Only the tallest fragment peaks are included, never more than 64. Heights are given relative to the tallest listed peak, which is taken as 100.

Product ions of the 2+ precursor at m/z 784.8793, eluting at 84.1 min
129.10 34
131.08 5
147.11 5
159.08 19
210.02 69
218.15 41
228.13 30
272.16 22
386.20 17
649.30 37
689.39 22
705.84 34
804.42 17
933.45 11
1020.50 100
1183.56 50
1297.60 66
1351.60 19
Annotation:
129.10 y1-H2O+
131.08 a2+
147.11 y1+
159.08 b2+
218.15 y2+
228.13 internal IN
272.16 b3+
386.20 b4+
649.30 y11++
689.39 y6+
705.84 y12++
804.42 y7+
933.45 y8+
1020.50 y9+
1183.56 y10+
1297.60 y11+
1351.60 b12+
First choice: SAINYSEDSLRDAK
Probability: 99%
Lower-ranked matches: none
Molecular formula: C65H105N19O26
Monoisotopic mass: 1567.7478 Da
Precursor error: -2.4 ppm
Matched intensity: 88%
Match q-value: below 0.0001
Order taken from the database: S1-A2, S9-D12

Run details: The sample analysed here came from Pseudomonas putida KT2440. Sample conditions: strain: PaW85 (KT2440 isogenic); material: whole cells; genotype: rluA deletion; medium: M9 glucose + casamino acids; time: mid-log phase. The protein sample was treated with trypsin for digestion. The instrument in this experiment was LTQ Orbitrap XL.